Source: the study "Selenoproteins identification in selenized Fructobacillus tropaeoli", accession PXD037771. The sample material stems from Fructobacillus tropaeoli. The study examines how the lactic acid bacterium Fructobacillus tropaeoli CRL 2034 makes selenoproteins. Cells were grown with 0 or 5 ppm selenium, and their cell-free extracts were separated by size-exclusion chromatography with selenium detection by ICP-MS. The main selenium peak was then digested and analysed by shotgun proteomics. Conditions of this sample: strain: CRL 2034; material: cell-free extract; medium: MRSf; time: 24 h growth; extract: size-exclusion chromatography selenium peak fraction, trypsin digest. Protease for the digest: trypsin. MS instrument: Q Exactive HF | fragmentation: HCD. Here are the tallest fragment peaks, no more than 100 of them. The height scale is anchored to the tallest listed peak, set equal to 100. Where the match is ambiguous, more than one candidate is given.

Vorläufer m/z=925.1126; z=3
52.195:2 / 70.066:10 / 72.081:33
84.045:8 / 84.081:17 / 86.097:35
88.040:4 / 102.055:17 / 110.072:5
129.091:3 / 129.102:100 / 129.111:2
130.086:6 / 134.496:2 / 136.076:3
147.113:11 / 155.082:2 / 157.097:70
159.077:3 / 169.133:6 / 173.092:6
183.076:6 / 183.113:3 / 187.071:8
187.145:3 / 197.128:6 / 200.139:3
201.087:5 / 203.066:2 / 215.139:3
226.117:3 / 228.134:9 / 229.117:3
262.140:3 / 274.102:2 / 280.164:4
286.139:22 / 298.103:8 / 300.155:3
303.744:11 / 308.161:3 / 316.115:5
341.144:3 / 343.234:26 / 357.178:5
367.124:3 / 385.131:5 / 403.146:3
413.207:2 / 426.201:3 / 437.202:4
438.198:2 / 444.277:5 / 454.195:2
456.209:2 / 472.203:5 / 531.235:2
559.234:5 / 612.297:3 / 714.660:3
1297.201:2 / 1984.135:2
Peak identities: a2 (129.102), b2 (157.097), imm L/I (86.097), imm V (72.081), y3 (343.234), b3 (286.139), imm E (102.055), imm K-NH3 (84.081), y1 (147.113), imm P (70.066), internal-AD (187.071), internal-EAD-H2O (298.103), imm E-H2O (84.045), internal-EA-H2O (183.076), internal-EA-CO (173.092), internal-PV-CO (169.133), y1-NH3 (130.086), internal-PV (197.128), internal-EA (201.087), internal-EAD (316.115), b4 (357.178), b6 (559.234), b5 (472.203), y4 (444.277), imm D (88.040), internal-TI-CO (187.145), internal-VEA (300.155), internal-VE (229.117), internal-EADS (403.146), internal-TI (215.139), imm Y (136.076), internal-AD-CO (159.077), internal-ADS (274.102), b5-H2O (454.195), internal-DS (203.066)
Likeliest peptide: GVEADSVTISEDYRPDFM(ox)LSTTPVK
Match confidence: 90%
Monoisotopic mass: 2772.3164 Da | Precursor mass error: -0.2 ppm | Share of listed intensity explained: 83% | Bond coverage: 8 of 24 | Order not fixed by the main ion series: G1-V2, V7-T21, P23-V24